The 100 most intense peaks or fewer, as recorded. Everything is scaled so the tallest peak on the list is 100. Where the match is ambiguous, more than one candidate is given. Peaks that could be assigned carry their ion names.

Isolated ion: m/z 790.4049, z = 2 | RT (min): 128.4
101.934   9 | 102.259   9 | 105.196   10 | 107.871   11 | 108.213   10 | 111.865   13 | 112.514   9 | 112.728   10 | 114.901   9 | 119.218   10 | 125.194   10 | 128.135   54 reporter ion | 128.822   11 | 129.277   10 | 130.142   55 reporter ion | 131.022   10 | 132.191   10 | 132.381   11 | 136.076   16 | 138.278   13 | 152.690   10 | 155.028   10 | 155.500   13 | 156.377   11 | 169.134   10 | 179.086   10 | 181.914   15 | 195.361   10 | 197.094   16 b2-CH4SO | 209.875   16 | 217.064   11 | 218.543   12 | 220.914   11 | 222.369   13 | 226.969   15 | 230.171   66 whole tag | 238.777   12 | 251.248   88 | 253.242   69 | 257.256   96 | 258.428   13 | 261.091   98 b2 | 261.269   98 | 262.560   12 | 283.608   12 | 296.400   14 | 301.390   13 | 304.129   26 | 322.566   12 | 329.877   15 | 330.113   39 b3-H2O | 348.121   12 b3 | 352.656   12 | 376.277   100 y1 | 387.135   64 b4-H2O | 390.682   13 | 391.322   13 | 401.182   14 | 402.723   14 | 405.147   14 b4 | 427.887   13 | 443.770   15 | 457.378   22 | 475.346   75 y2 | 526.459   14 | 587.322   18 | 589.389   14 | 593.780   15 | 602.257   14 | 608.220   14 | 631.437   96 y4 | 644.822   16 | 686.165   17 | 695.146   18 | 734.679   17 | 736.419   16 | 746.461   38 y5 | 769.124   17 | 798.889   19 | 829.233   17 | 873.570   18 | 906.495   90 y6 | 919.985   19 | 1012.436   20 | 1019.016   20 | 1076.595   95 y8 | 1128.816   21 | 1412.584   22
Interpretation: [Acetyl]-AM[Oxidation]SGVGLC[Carbamidomethyl]DGVVK[TMT6plex]
Reliability: very strong, 99%
Lower-ranked matches: nothing close
Mods: acetylation on the N-terminus, oxidation on M2, carbamidomethylation on C8 and a TMT 6/10/11-plex tag on K13
Monoisotopic mass: 1578.7949 Da
Backbone bonds with an ion: 9 of 12
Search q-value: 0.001
Neutral mass: 1578.795 Da

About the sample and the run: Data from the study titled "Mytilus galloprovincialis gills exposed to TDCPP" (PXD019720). Sample: Mytilus galloprovincialis. Sample details: run type: fraction series; material: gills; mixed conditions: control, solvent control (acetone) and TDCPP 10 µg/L at 7 and 28 days; extract: high pH reversed-phase peptide fraction; fraction: fraction 3. Protein cleavage by trypsin. MS used: LTQ Orbitrap Elite.